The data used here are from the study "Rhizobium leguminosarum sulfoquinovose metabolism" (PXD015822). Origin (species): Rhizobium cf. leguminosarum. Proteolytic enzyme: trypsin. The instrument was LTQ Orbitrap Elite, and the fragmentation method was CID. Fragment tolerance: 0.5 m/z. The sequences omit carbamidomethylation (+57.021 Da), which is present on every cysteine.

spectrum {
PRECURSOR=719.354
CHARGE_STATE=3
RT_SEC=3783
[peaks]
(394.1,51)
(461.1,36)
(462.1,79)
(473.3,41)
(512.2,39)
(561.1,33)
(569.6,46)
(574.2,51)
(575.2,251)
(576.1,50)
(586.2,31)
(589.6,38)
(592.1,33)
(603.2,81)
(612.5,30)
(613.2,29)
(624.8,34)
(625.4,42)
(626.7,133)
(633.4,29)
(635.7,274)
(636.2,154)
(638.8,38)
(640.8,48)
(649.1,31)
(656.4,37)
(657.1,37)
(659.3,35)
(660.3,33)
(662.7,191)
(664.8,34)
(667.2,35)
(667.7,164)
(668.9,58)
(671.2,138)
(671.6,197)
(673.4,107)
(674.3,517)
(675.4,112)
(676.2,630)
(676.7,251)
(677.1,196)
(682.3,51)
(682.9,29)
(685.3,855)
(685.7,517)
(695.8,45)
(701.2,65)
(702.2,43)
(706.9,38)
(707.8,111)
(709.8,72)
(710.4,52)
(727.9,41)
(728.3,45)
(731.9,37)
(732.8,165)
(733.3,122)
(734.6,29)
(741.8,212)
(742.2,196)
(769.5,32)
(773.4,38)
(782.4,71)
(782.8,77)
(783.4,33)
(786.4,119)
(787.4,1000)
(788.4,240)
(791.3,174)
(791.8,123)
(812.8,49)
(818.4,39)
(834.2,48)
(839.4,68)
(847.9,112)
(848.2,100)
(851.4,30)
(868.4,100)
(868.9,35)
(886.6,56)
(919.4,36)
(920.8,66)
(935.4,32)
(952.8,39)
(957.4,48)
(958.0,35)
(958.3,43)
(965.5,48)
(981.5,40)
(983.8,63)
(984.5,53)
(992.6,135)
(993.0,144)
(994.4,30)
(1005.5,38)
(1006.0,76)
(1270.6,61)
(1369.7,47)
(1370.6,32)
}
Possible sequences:
- ATFTPHVDDGDNVIVIN(+0.98)AEK [95%]
Theoretical neutral mass: 2155.0433 Da | Residues the ladder does not order: A1-T2, F3-D9, G10-N12, N17-K20
Identified fragments:
462.1 → y4
575.2 → y5
674.3 → y6
787.4 → y7
993.0 → y18 2+
984.5 → b9
636.2 → b12 2+
1369.7 → b13
685.3 → b13 2+
741.8 → b14 2+
791.3 → b15 2+
847.9 → b16 2+
626.7 → b12-H2O 2+
676.2 → b13-H2O 2+
732.8 → b14-H2O 2+
868.4 → y16 2+ or y8-H2O
576.1 → y5 iso1
675.4 → y6 iso1
788.4 → y7 iso1
1370.6 → b13 iso1